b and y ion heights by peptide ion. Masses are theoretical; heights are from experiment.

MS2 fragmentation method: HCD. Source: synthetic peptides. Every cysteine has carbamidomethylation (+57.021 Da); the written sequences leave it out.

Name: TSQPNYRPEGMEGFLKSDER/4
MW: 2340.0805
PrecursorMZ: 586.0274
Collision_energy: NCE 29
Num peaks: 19
175.119 3 y1+
189.087 8 b2+
304.162 28 y2+
317.661 1 y5++
374.203 1 y6++
476.248 6 y8++
506.221 7 y4+
550.935 3 y14+++
606.290 2 y10++
634.315 8 y5+
634.801 3 y11++
643.304 5 y16+++
675.655 100 y17+++
718.341 4 y18+++
747.400 4 y6+
747.848 4 y13++
951.489 2 y8+
964.452 1 y16++
1012.978 4 y17++

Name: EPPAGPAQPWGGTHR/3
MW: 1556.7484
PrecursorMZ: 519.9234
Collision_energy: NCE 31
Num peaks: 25
175.119 10 y1+
227.103 4 b2+
264.138 2 y5++
312.178 3 y2+
357.178 2 y6++
405.704 41 y7++
413.226 2 y3+
452.214 5 b5+
469.733 2 y8++
470.247 7 y4+
505.252 7 y9++
527.268 57 y5+
549.267 1 b6+
553.778 12 y10++
582.289 15 y11++
617.807 5 y12++
620.304 9 b7+
666.334 39 y13++
713.348 21 y6+
748.362 11 b8+
810.401 100 y7+
938.459 6 y8+
1009.496 3 y9+
1106.549 2 y10+
1163.570 3 y11+

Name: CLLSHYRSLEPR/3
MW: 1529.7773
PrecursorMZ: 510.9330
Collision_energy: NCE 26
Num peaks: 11
272.172 25 y2+
274.122 18 b2+
387.206 5 b3+
460.751 5 y7++
529.281 7 y8++
565.792 2 b9++
572.797 39 y9++
629.339 100 y10++
630.314 21 b10++
678.840 5 b11++
685.881 10 y11++

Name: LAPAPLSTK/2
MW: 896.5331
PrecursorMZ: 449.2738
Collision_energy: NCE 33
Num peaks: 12
147.113 12 y1+
185.128 12 b2+
248.160 5 y2+
273.168 19 y5++
282.181 1 b3+
335.193 18 y3+
357.213 42 y7++
448.277 6 y4+
545.329 100 y5+
616.366 25 y6+
713.419 32 y7+
784.456 3 y8+

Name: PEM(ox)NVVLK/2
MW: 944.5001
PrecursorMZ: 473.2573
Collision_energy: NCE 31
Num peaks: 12
147.113 100 y1+
227.103 39 b2+
260.197 60 y2+
359.265 16 y3+
374.138 21 b3+
488.181 19 b4+
572.377 14 y5+
587.249 66 b5+
686.318 49 b6+
719.412 53 y6+
799.402 13 b7+
848.455 66 y7+

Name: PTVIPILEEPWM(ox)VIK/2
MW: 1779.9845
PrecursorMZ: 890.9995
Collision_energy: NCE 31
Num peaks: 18
199.108 21 b2+
260.197 2 y2+
298.176 100 b3+
411.260 29 b4+
506.301 2 y4+
508.313 4 b5+
621.397 4 b6+
685.873 12 y11++
734.481 2 b7+
742.415 4 y12++
789.433 24 y6+
918.475 8 y7+
1047.518 12 y8+
1160.602 16 y9+
1273.686 5 y10+
1370.739 97 y11+
1483.823 5 y12+
1582.891 2 y13+

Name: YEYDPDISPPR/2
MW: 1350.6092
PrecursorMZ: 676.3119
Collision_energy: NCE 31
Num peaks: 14
175.119 2 y1+
272.172 2 y2+
293.113 47 b2+
369.224 13 y3+
391.214 16 y7++
456.177 3 b3+
456.257 18 y4+
569.341 20 y5+
571.203 5 b4+
684.367 6 y6+
781.420 100 y7+
896.447 15 y8+
1059.510 28 y9+
1188.553 4 y10+

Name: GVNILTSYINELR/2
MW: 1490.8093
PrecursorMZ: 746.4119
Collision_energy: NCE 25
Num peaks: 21
157.097 6 b2+
175.119 4 y1+
271.140 52 b3+
288.203 5 y2+
384.224 45 b4+
417.246 3 y3+
497.308 19 b5+
531.289 14 y4+
554.803 1 y9++
598.356 9 b6+
644.373 18 y5+
668.367 4 y11++
685.388 2 b7+
807.436 21 y6+
848.451 2 b8+
894.468 41 y7+
961.535 2 b9+
995.516 100 y8+
1108.600 69 y9+
1221.684 8 y10+
1335.727 3 y11+

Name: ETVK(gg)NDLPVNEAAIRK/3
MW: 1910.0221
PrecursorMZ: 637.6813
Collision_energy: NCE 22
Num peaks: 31
147.113 4 y1+
231.098 14 b2+
279.690 3 y5++
303.214 3 y2+
330.166 4 b3+
344.211 3 y6++
401.233 19 y7++
416.298 4 y3+
457.733 2 b7++
487.335 16 y4+
499.293 96 y9++
506.259 7 b8++
555.835 31 y10++
558.372 26 y5+
572.304 12 b4+
613.349 40 y11++
670.370 100 y12++
677.336 6 b11++
686.347 3 b5+
687.415 15 y6+
712.854 2 b12++
791.439 75 y13++
801.458 35 y7+
840.973 35 y14++
882.966 3 b15++
891.497 2 y15++
900.526 8 y8+
914.458 16 b7+
997.579 24 y9+
1110.579 3 b9+
1225.690 1 y11+

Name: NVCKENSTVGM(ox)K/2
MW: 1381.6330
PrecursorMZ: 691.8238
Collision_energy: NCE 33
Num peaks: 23
147.113 38 y1+
214.119 70 b2+
294.148 20 y2+
351.170 80 y3+
374.149 46 b3+
450.238 21 y4+
502.244 2 b4+
505.253 15 y9++
545.253 10 b10++
551.286 15 y5+
585.268 100 y10++
631.287 27 b5+
634.802 21 y11++
638.318 22 y6+
745.330 9 b6+
752.361 35 y7+
832.362 2 b7+
881.403 63 y8+
933.409 7 b8+
1009.498 45 y9+
1032.478 10 b9+
1089.499 11 b10+
1169.529 68 y10+

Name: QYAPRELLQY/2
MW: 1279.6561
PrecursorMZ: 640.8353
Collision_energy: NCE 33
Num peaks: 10
182.081 100 y1+
292.129 81 b2+
310.140 16 y2+
363.166 8 b3+
858.447 18 b7+
918.504 42 y7+
971.531 68 b8+
989.541 46 y8+
1099.589 16 b9+
1152.605 10 y9+

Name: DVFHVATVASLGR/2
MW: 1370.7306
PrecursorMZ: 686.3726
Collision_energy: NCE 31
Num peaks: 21
175.119 3 y1+
215.103 9 b2+
232.140 2 y2+
345.224 2 y3+
362.171 2 b3+
432.257 5 y4+
499.230 47 b4+
503.294 12 y5+
505.791 39 y10++
579.325 16 y11++
598.298 23 b5+
602.362 9 y6+
628.859 2 y12++
669.336 9 b6+
703.410 24 y7+
770.383 2 b7+
774.447 100 y8+
873.515 65 y9+
940.489 1 b9+
1010.574 18 y10+
1157.643 3 y11+